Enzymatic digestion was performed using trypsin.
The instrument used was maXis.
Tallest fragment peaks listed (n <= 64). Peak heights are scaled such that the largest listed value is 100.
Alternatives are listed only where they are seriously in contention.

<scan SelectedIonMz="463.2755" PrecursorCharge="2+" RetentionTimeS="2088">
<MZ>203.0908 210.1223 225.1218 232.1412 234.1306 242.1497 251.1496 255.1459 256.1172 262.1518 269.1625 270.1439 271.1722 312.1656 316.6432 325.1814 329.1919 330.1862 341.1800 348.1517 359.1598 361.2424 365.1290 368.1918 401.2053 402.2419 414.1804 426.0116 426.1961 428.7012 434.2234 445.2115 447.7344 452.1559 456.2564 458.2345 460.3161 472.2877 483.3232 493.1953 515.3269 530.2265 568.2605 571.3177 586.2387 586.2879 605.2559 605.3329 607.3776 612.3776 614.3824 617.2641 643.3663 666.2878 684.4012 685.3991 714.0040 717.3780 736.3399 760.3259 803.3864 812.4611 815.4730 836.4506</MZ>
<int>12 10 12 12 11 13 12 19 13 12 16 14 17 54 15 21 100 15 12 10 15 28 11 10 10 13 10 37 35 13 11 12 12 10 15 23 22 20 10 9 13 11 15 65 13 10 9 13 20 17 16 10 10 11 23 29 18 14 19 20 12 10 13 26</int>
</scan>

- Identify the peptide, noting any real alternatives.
  LQLLEPGR
Chance of being right: 99%

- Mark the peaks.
  232.1412: y2, 329.1919: y3, 458.2345: y4, 571.3177: y5, 684.4012: y6, 812.4611: y7, 242.1497: b2, 312.1656: y3-NH3, 225.1218: b2-NH3

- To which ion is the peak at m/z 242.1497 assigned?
  The peak at m/z 242.1497 is the ion b2, which here means the first 2 residues (LQ), charge 1+.

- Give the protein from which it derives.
  Protein VAC14 homolog (VAC14, Q9ZU97), residues 569 to 576 (not unique: other genes encoding it, 3).

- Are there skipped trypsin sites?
  It has none.

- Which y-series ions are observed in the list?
  y2, y3, y4, y5, y6 and y7.